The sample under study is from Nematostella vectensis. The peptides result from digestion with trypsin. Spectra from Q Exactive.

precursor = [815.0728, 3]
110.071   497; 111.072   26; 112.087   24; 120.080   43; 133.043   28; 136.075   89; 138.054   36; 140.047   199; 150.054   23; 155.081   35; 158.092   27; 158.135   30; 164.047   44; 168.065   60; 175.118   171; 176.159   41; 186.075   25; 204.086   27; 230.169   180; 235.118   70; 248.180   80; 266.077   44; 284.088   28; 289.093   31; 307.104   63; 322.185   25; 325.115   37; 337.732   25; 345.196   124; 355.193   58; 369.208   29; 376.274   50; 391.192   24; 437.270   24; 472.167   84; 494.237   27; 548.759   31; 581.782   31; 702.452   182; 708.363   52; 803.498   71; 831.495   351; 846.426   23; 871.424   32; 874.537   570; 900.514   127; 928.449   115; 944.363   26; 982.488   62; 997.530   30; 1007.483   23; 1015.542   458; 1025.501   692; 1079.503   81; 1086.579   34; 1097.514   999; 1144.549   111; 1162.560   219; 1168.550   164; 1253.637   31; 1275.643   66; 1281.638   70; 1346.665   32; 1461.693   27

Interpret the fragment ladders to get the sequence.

Precursor m/z 815.0728 at 3+ works out to 2442.197 Da neutral mass.

y ladder from the C-terminus, baseline water + proton = 19.018:
y1 175.118: +156.100 = R
y3 391.192: +216.074 = perhaps D + T, or E + S (order unknown)
y? 708.363: +317.171 = a stretch that the mass alone does not identify
y? 871.424: +163.061 = Y
y? 928.449: +57.025 = G
y? 1025.501: +97.052 = P
y? 1162.560: +137.059 = H
y? 1275.643: +113.083 = L/I
y? 1461.693: +186.050 = perhaps A + D, or E + G (order unknown)
Gap between the last y ion and the whole peptide (MH+): 981.51 = a stretch that the mass alone does not identify

b-ion series, N-terminus onward, starting at 1.007 (a proton):
b1 345.196: +344.189 = D with the terminal +229.16
b2 702.452: +357.256 = K(+229.16)
b3 831.495: +129.043 = E
b4 982.488: +150.993 = C(+47.98)
b5 1097.514: +115.026 = D
b6 1168.550: +71.036 = A
b7 1281.638: +113.088 = L/I

Sequence with mass gaps: [+229.1629]-DK[+229.1629]EC[+47.9847]DALHPGY[317.171 Da][216.074 Da]R. L is written for L/I.

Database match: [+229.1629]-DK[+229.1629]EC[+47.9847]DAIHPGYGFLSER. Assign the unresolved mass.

317.171: GFL, 317.174 by calculation
216.074: SE, 216.075 by calculation
Peptide mass: 2442.189 Da (calculated).

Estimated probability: 90%
Ions assigned: 175.118: y1 | 391.192: y3 | 708.363: y6 | 871.424: y7 | 928.449: y8 | 1025.501: y9 | 1162.560: y10 | 581.782: y10^2 | 1275.643: y11 | 1461.693: y13 | 345.196: b1 | 702.452: b2 | 831.495: b3 | 982.488: b4 | 1097.514: b5 | 1168.550: b6 | 1281.638: b7 | 158.092: y1-NH3 | 1007.483: y9-H2O | 1144.549: y10-H2O | 1079.503: b5-H2O | 803.498: a3 | 1253.637: a7 | 155.081: int(PG) | 235.118: int(HP) | 322.185: int(AIH) | 110.071: imm(H) | 112.087: imm(R-NH3) | 120.080: imm(F) | 136.075: imm(Y) | 230.169: whole tag